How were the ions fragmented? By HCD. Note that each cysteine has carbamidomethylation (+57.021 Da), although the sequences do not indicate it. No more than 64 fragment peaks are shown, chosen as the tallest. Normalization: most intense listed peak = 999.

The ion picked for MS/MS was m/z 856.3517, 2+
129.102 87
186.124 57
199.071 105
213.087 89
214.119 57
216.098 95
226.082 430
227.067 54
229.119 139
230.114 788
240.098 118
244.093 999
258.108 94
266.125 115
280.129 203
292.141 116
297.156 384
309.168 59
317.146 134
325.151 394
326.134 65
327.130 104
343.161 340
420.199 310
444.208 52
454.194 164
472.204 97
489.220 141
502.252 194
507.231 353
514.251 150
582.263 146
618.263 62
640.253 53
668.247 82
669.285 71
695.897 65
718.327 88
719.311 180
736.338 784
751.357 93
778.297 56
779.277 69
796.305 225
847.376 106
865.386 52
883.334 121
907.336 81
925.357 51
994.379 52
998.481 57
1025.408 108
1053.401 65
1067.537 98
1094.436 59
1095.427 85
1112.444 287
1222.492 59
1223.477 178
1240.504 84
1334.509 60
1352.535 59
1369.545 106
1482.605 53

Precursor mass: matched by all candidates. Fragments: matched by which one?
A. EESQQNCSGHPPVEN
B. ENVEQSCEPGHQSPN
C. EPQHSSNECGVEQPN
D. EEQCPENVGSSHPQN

ENVEQSCEPGHQSPN, option B.

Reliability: almost certain
Assignments: 230.114 = y2, 317.146 = y3, 582.263 = y5, 736.338 = y7, 865.386 = y8, 1025.408 = y9, 1112.444 = y10, 1240.504 = y11, 1369.545 = y12, 244.093 = b2, 343.161 = b3, 472.204 = b4, 1482.605 = b13, 213.087 = y2-NH3, 718.327 = y7-H2O, 719.311 = y7-NH3, 847.376 = y8-H2O, 1094.436 = y10-H2O, 1095.427 = y10-NH3, 1222.492 = y11-H2O, 1223.477 = y11-NH3, 226.082 = b2-H2O, 227.067 = b2-NH3, 325.151 = b3-H2O, 326.134 = b3-NH3, 454.194 = b4-H2O, 669.285 = b6-H2O, 216.098 = a2, 444.208 = a4, 186.124 = int(NV-CO), 214.119 = int(NV), 229.119 = int(VE), 240.098 = int(EQ-H2O), 258.108 = int(EQ), 266.125 = int(HQ), 292.141 = int(PGH), 420.199 = int(PGHQ), 507.231 = int(PGHQS)